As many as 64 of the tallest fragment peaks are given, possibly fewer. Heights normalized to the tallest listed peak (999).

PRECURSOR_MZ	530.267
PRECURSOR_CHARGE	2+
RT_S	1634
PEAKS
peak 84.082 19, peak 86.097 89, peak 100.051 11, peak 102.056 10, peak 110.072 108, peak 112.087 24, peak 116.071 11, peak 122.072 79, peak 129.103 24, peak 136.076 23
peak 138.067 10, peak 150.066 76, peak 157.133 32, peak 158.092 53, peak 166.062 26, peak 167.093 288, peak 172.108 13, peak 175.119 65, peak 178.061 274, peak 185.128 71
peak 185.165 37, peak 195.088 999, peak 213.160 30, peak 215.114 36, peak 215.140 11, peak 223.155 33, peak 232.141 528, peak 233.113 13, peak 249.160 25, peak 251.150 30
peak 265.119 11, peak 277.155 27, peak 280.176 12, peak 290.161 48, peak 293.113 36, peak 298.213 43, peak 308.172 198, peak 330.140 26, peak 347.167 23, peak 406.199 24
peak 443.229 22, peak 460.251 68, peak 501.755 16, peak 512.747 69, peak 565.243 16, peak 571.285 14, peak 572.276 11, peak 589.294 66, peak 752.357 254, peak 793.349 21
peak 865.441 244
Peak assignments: 86.097 [L/I immonium] | 102.056 [E immonium] | 110.072 [H immonium] | 112.087 [R-NH3 immonium] | 136.076 [Y immonium] | 158.092 [y1-NH3+] | 167.093 [a2+] | 175.119 [y1+] | 195.088 [b2+] | 215.114 [y2-NH3+] | 223.155 [internal HL-CO] | 232.141 [y2+] | 249.160 [internal LY-CO] | 251.150 [internal HL] | 265.119 [internal YE-CO] | 277.155 [internal LY] | 280.176 [a3+] | 290.161 [b3-H2O+] | 293.113 [internal YE] | 308.172 [b3+] | 330.140 [y3-NH3+] | 347.167 [y3+] | 406.199 [internal LYE] | 443.229 [y4-NH3+] | 460.251 [y4+] | 501.755 [y8++] | 571.285 [y5-H2O+] | 589.294 [y5+] | 752.357 [y6+] | 865.441 [y7+]
Possible identities:
  GHLYELDGR (confident)
PTMs: none
Elemental formula: C46H70N14O15
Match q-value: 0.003
Measured neutral mass: 1058.519 Da
Stretches of unproven order: none

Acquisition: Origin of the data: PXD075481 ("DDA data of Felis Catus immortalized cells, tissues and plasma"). The sample comes from Felis catus. The digestion used trypsin. Tandem mass spectra were obtained on Q Exactive HF by means of HCD fragmentation.